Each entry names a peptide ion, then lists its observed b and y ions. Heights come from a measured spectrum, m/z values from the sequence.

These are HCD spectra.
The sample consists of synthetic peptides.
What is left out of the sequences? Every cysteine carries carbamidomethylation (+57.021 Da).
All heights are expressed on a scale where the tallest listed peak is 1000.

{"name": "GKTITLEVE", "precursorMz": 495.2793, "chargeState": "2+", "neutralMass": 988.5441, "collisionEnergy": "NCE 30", "ms2": {"148.060": [1000, "y1"], "186.124": [140, "b2"], "247.129": [560, "y2"], "251.155": [20, "b5^2+"], "287.171": [50, "b3"], "307.697": [10, "b6^2+"], "372.219": [50, "b7^2+"], "376.171": [40, "y3"], "400.255": [110, "b4"], "501.303": [80, "b5"], "590.303": [20, "y5"], "614.387": [140, "b6"], "743.430": [450, "b7"], "842.498": [140, "b8"]}}

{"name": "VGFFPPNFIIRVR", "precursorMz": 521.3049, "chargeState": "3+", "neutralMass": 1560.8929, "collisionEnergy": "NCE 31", "ms2": {"157.097": [40, "b2"], "175.119": [20, "y1"], "304.166": [110, "b3"], "507.814": [160, "y8^2+"], "556.340": [1000, "y9^2+"], "629.875": [330, "y10^2+"], "703.409": [140, "y11^2+"], "731.919": [410, "y12^2+"], "1014.621": [20, "y8"]}}

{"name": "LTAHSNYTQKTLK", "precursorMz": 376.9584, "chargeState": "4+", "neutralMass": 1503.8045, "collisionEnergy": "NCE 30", "ms2": {"147.113": [1000, "y1"], "215.139": [190, "b2"], "245.173": [70, "y4^2+"], "260.197": [280, "y2"], "309.203": [40, "y5^2+"], "359.727": [50, "y6^2+"], "361.245": [660, "y3"], "407.219": [650, "y10^3+"], "423.235": [70, "b4"], "430.898": [210, "y11^3+"], "441.258": [130, "y7^2+"], "464.581": [300, "y12^3+"], "489.340": [480, "y4"], "541.796": [310, "y9^2+"], "610.325": [420, "y10^2+"], "617.398": [400, "y5"], "623.315": [50, "b11^2+"], "645.844": [70, "y11^2+"], "718.446": [510, "y6"], "787.373": [70, "b7"], "881.509": [110, "y7"], "1082.584": [130, "y9"]}}

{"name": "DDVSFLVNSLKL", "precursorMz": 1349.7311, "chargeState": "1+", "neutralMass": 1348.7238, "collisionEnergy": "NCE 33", "ms2": {"231.061": [62, "b2"], "260.197": [333, "y2"], "330.130": [260, "b3"], "373.281": [73, "y3"], "417.162": [240, "b4"], "460.313": [188, "y4"], "564.230": [396, "b5"], "574.356": [531, "y5"], "673.424": [323, "y6"], "677.314": [1000, "b6"], "776.383": [375, "b7"], "786.508": [156, "y7"], "890.425": [52, "b8"], "933.577": [104, "y8"], "977.457": [188, "b9"], "1020.609": [83, "y9"], "1119.677": [125, "y10"], "1234.704": [42, "y11"]}}

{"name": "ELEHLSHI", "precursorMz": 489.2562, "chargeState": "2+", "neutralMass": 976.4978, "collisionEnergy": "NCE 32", "ms2": {"132.102": [390, "y1"], "243.134": [500, "b2"], "269.161": [800, "y2"], "303.672": [770, "y5^2+"], "356.193": [1000, "y3"], "368.193": [330, "y6^2+"], "423.709": [560, "b7^2+"], "424.735": [370, "y7^2+"], "469.277": [690, "y4"], "509.235": [200, "b4"], "606.336": [730, "y5"], "622.320": [230, "b5"], "709.352": [360, "b6"], "735.378": [580, "y6"], "846.410": [170, "b7"]}}

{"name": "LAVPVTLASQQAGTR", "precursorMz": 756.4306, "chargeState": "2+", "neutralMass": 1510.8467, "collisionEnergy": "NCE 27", "ms2": {"175.119": [20, "y1"], "185.128": [250, "b2"], "284.197": [90, "b3"], "333.188": [50, "y3"], "381.250": [40, "b4"], "404.225": [40, "y4"], "480.318": [20, "b5"], "516.775": [30, "y10^2+"], "532.284": [40, "y5"], "581.366": [20, "b6"], "614.836": [1000, "y12^2+"], "660.342": [40, "y6"], "664.370": [140, "y13^2+"], "694.450": [10, "b7"], "747.374": [160, "y7"], "818.411": [200, "y8"], "931.496": [90, "y9"], "1032.543": [180, "y10"], "1131.612": [30, "y11"], "1228.664": [280, "y12"]}}

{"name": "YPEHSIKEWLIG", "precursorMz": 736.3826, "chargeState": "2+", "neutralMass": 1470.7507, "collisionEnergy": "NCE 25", "ms2": {"189.123": [100, "y2"], "261.123": [40, "b2"], "302.207": [40, "y3"], "390.166": [50, "b3"], "527.225": [80, "b4"], "541.803": [70, "y9^2+"], "585.783": [110, "b9^2+"], "606.325": [70, "y10^2+"], "617.329": [40, "y5"], "642.325": [980, "b10^2+"], "654.851": [180, "y11^2+"], "698.867": [1000, "b11^2+"], "745.424": [40, "y6"], "855.436": [70, "b7"], "945.540": [50, "y8"], "984.479": [40, "b8"], "1082.599": [60, "y9"], "1170.558": [80, "b9"], "1211.642": [40, "y10"], "1283.642": [150, "b10"]}}

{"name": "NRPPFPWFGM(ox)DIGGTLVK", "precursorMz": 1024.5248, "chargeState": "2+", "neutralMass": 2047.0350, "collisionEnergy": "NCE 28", "ms2": {"147.113": [387, "y1"], "246.181": [587, "y2"], "271.151": [1000, "b2"], "359.265": [175, "y3"], "517.334": [112, "y5"], "574.356": [413, "y6"], "612.325": [663, "b5"], "687.440": [925, "y7"], "709.378": [100, "b6"], "737.850": [162, "b12^2+"], "845.396": [663, "b15^2+"], "889.453": [337, "y16^2+"], "895.457": [275, "b7"], "901.938": [650, "b16^2+"], "951.472": [900, "b17^2+"], "1006.524": [538, "y10"], "1042.526": [337, "b8"], "1361.609": [688, "b11"], "1436.724": [275, "y13"], "1474.694": [112, "b12"]}}

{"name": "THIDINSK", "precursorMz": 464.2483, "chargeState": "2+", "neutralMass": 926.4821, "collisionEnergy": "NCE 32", "ms2": {"147.113": [120, "y1"], "234.145": [240, "y2"], "239.114": [1000, "b2"], "348.188": [220, "y3"], "352.198": [190, "b3"], "413.725": [580, "y7^2+"], "461.272": [250, "y4"], "467.225": [210, "b4"], "576.299": [380, "y5"], "580.309": [100, "b5"], "689.383": [800, "y6"], "694.352": [50, "b6"], "781.384": [20, "b7"], "826.442": [20, "y7"]}}

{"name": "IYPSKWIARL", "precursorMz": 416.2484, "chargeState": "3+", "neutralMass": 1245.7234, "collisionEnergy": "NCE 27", "ms2": {"132.102": [30, "y1"], "277.155": [100, "b2"], "288.203": [20, "y2"], "295.171": [10, "b5^2+"], "359.240": [150, "y3"], "393.753": [140, "y6^2+"], "437.269": [140, "y7^2+"], "472.324": [260, "y4"], "485.795": [1000, "y8^2+"], "558.322": [20, "b9^2+"], "567.327": [180, "y9^2+"], "658.404": [600, "y5"], "786.498": [170, "y6"], "873.531": [270, "y7"]}}